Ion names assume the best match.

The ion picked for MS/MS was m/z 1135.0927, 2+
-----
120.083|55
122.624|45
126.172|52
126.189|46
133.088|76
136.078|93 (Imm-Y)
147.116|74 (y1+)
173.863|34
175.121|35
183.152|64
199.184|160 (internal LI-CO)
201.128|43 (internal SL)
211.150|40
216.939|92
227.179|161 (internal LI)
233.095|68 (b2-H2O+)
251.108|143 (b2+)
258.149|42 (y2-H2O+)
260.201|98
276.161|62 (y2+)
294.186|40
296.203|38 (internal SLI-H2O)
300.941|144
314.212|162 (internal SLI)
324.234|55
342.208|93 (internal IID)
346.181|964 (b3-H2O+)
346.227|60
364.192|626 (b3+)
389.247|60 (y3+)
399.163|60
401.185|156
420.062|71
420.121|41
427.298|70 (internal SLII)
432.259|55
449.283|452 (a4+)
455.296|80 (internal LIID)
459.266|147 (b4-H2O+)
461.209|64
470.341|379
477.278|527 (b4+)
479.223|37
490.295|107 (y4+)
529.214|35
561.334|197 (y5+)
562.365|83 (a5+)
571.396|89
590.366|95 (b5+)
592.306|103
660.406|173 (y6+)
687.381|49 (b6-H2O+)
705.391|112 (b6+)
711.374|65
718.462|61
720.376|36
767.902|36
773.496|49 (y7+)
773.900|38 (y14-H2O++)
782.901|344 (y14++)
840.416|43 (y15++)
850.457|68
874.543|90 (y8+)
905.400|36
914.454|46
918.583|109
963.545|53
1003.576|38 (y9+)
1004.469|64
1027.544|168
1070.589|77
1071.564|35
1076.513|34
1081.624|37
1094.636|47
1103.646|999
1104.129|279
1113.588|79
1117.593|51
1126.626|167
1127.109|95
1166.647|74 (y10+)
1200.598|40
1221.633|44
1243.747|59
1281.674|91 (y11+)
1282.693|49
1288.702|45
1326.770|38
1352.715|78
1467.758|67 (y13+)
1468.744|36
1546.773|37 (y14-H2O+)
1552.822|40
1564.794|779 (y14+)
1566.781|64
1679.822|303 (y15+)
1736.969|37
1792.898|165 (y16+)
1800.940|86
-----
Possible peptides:
- YSLIIDPGEDYETIVATIEK: 99%
Molecular formula: C103H161N21O36; Intensity explained: 57%; Bond coverage: 17 of 19; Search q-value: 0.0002; Organism: Brochothrix thermosphacta; Stretches of unproven order: Y1-S2, G8-E9

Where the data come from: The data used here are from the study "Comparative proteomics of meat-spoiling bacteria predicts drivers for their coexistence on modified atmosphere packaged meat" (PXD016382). Recorded for this sample: material: bacterial cells; medium: meat simulation medium; time: exponential growth phase. Protease used: trypsin. Measured on Q Exactive HF-X (HCD).